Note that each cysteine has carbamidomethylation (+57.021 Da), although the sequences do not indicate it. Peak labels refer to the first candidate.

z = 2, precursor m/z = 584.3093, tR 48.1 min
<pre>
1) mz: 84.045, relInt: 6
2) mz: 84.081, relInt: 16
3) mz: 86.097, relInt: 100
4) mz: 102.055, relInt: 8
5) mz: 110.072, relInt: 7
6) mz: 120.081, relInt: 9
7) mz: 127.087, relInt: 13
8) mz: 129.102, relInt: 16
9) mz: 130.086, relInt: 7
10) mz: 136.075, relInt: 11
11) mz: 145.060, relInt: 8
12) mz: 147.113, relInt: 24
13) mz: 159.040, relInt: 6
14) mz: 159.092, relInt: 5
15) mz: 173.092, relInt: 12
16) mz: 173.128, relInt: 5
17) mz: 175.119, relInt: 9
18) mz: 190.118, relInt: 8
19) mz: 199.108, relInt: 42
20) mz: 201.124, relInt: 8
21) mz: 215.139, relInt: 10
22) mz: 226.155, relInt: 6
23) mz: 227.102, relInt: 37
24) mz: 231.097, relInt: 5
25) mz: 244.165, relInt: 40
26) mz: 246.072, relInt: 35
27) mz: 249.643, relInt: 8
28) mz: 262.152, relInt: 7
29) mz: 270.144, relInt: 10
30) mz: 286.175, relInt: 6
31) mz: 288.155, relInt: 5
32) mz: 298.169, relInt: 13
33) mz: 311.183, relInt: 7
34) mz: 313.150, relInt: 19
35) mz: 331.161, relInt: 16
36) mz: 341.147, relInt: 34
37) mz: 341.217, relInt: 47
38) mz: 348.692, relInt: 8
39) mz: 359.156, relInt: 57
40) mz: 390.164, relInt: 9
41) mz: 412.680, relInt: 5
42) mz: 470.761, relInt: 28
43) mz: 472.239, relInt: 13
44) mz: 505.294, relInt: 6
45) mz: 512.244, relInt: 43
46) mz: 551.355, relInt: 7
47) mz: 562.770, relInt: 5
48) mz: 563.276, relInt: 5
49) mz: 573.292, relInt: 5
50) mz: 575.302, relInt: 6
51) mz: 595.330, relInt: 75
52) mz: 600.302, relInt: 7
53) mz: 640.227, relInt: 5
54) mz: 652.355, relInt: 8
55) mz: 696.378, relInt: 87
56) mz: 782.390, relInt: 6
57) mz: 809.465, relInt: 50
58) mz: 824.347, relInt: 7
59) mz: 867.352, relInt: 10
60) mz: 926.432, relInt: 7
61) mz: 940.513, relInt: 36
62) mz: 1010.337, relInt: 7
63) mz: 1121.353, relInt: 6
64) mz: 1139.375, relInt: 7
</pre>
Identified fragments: imm L/I = 86.097; imm H = 110.072; b1 = 159.040; int(SL-CO) = 173.128; y1 = 175.119; int(TP) = 199.108; int(SL) = 201.124; int(IT) = 215.139; b2 = 246.072; y2 = 262.152; y5++ = 298.169; a3 = 331.161; b3-H2O = 341.147; y6++ = 348.692; b3 = 359.156; b4 = 472.239; y9++ = 505.294; b5 = 573.292; precursor-H2O++ = 575.302; y5 = 595.330; y6 = 696.378; y7 = 809.465
Putative IDs:
1. [Carbamyl]-DSLITPHVSR 99%
Modified residues: carbamylation on the N-terminus
Precursor mass error: -0.3 ppm
Intensity explained: 52%
Residues the ladder does not order: P6-V8

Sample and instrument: The sample was sourced from Homo sapiens. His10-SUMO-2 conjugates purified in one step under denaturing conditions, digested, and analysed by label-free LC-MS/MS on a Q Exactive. Sample conditions: strain: U2OS; treatment: hydroxyurea; time: 24 h; extract: His10-SUMO-2 conjugate purification (denaturing). The peptides result from digestion with trypsin. Ions fragmented via HCD.